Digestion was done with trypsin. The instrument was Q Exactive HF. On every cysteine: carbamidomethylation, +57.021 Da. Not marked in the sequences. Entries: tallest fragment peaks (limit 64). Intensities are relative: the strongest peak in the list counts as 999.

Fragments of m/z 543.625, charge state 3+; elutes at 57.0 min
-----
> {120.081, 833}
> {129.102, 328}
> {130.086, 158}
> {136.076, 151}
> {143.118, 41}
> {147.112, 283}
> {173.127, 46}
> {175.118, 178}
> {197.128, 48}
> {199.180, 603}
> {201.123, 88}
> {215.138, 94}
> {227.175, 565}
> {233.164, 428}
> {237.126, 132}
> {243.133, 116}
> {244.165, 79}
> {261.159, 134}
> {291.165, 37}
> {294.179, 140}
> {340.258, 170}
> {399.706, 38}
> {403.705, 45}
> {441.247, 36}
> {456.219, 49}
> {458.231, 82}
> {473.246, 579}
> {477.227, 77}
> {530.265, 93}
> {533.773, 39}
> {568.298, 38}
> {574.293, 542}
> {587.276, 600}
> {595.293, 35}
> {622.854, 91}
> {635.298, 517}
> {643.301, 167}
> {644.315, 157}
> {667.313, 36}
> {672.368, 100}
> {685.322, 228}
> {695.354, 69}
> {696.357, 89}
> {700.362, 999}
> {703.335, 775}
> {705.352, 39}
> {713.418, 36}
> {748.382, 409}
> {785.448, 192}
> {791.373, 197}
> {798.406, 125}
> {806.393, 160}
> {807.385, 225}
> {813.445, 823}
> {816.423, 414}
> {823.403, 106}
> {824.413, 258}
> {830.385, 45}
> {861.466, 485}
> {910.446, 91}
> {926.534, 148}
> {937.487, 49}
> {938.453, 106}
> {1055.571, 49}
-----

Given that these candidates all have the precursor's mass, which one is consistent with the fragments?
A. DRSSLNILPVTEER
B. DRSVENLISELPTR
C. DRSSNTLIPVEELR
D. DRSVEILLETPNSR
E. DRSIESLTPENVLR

D
Compare the matched b and y ions: 1 for A, 3 for B, 1 for C, 12 for D and 1 for E.

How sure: 0.99
Matched peaks: y(1) 175.118 | internal-IL-28 199.180 | internal-EI-28 215.138 | internal-IL 227.175 | y(4)^2 237.126 | internal-EI 243.133 | internal-ILL 340.258 | y(7)-18^2 399.706 | y(4)-17 456.219 | b(4) 458.231 | y(4) 473.246 | y(5) 574.293 | b(5) 587.276 | a(6) 672.368 | y(6)-18 685.322 | b(6) 700.362 | y(6) 703.335 | a(7) 785.448 | y(7)-18 798.406 | b(7) 813.445 | y(7) 816.423 | b(8) 926.534 | b(9) 1055.571